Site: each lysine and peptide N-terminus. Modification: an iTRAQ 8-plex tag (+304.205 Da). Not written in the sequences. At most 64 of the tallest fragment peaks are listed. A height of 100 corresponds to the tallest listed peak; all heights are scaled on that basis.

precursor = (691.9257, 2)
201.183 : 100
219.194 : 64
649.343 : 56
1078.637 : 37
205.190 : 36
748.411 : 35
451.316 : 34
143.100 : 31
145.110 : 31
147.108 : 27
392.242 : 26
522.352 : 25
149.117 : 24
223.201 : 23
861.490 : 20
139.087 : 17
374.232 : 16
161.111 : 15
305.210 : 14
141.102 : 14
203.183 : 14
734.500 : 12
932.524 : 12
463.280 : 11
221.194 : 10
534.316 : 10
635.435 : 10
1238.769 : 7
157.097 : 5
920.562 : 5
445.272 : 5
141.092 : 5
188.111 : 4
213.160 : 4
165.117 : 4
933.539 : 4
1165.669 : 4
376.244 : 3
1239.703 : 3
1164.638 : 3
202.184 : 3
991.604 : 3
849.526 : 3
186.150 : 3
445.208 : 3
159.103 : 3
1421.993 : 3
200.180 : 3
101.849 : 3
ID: SAADVIAK
Match confidence: 99%
Other contenders: n/a
Mods: only the fixed ones | Formula: C47[13C]14H107N15[15N]2O18 | Mass error: -1.6 ppm | Bonds covered: 7 of 7 | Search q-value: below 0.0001 | Protein: Dihydropyrimidinase like 4 (A0A3Q1FNV8) | Location: 259-266 | Protein's organism: Acanthochromis polyacanthus | Measured neutral mass: 1381.837 Da
Explained peaks: 451.316 is y1, 522.352 is y2, 635.435 is y3, 734.500 is y4, 849.526 is y5, 920.562 is y6, 991.604 is y7, 392.242 is b1, 463.280 is b2, 534.316 is b3, 649.343 is b4, 748.411 is b5, 861.490 is b6, 932.524 is b7, 445.272 is b2-H2O, 305.210 is whole tag

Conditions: This one is from Acanthochromis polyacanthus. Sample conditions: material: whole brain; time: juvenile, 5 weeks old; extract: protein, tryptic peptides, SCX fractionated; mixed channels: control and elevated CO2 (short-term, long-term, inter-generational) for sensitive and tolerant parental phenotypes. For digestion, trypsin was used. Source instrument: Q Exactive HF.